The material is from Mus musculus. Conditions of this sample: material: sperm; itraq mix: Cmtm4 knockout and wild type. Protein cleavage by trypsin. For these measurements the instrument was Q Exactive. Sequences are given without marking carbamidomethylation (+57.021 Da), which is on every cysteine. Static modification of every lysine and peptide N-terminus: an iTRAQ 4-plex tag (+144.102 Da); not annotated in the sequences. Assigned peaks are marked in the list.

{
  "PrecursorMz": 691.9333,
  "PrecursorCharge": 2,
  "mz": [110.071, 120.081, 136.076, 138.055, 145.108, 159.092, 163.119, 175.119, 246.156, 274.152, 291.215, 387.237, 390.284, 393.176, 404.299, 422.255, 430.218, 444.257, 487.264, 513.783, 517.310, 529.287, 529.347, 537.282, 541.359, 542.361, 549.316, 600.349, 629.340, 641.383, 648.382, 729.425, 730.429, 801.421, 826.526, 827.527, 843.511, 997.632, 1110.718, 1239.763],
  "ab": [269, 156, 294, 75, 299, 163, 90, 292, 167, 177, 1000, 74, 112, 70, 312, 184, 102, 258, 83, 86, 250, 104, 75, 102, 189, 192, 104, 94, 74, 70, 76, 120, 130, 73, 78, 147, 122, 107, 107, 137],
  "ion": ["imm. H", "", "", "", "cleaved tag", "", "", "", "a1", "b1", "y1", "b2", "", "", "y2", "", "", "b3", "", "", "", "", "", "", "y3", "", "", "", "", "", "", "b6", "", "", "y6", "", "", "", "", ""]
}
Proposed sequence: ELGITALHIK
Conf.: secure
PTMs: only the fixed ones; Formula: C58[13C]6H111N15[15N]2O16; Calculated mass: 1381.8537 Da; Explained intensity: 45%; Cleavages seen: 8 of 9; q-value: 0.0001; From protein: Small ribosomal subunit protein uS11 (Rps14, P62264); Organism: Mus musculus; Neutral mass: 1381.852 Da; Order not shown by the fragments: T5-A6